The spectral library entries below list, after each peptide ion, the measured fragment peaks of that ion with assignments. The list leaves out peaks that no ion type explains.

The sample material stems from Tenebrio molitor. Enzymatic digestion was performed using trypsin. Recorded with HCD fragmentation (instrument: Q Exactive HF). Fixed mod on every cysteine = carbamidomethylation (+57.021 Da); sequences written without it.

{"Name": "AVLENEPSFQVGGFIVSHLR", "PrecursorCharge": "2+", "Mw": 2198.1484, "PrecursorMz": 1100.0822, "mz_array": [120.081,143.118,171.113,175.119,284.197,288.202,357.176,373.135,375.203,413.240,425.262,460.220,486.221,510.255,512.295,527.286,559.288,639.299,656.321,724.448,772.422,928.544,985.558,1084.628,1212.690,1359.758,1446.786,1526.819,1543.840,1672.888,1786.928], "intensity_array": [18,12,27,17,17,10,16,7,11,9,10,14,12,6,33,6,8,8,20,10,22,12,70,33,26,10,10,9,100,8,7], "ion": ["imm. F","a2","b2","y1","b3","y2","LEN internal","ENE internal","FQV internal","b4","y3","PSFQ internal","LENE internal","b5-NH3","y4","b5","PSFQV internal","b6-NH3","b6","y6","y14^2+","y8","y9","y10","y11","y12","y13","y14-NH3","y14","y15","y16"]}
How sure: confident, 99%

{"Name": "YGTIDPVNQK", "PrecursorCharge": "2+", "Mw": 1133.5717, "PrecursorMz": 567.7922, "mz_array": [129.102,130.086,131.080,136.076,141.066,147.113,159.076,169.133,187.144,193.097,197.128,215.139,221.092,243.107,258.144,294.145,304.128,311.171,312.153,322.140,372.186,389.215,439.228,477.258,532.239,585.335,700.363,813.449,914.497,971.520], "intensity_array": [94,42,7,95,17,89,7,15,25,9,12,9,28,7,10,6,15,14,6,22,9,37,9,7,6,100,37,11,5,14], "ion": ["y1-H2O","y1-NH3","GT-CO internal","imm. Y","GT-H2O internal","y1","GT internal","PV-CO internal","TI-CO internal","a2","PV internal","TI internal","b2","NQ internal","y2-NH3","a3","b3-H2O","PVN internal","DPV internal","b3","y3-NH3","y3","PVNQ internal","y9-H2O^2+","b5-H2O","y5","y6","y7","y8","y9"]}
How sure: confident, 99%

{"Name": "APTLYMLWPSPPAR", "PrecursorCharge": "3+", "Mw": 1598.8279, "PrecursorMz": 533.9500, "mz_array": [136.076,141.102,157.097,159.092,169.097,171.113,175.119,181.098,185.092,199.108,215.139,220.634,270.144,277.154,294.181,295.111,304.161,312.192,312.677,343.208,408.195,423.234,440.261,475.256,518.295,527.293,546.294,606.338,624.346,677.334,719.378,762.422,790.416], "intensity_array": [30,6,17,100,5,4,16,7,14,6,5,22,4,4,7,5,8,6,11,10,5,12,53,6,4,23,6,14,87,9,3,5,7], "ion": ["imm. Y","a2","PS-CO internal","imm. W","b2","PT-CO internal","y1","PT-H2O internal","PS internal","PT internal","TL internal","y4^2+","b3","LY internal","PTL-H2O internal","YM internal","y6-NH3^2+","PTL internal","y6^2+","y3","LYM internal","y4-NH3","y4","PTLY internal","a5","y5","b5","y6-H2O","y6","b6","PTLYML internal","a7","b7"]}
How sure: confident, 99%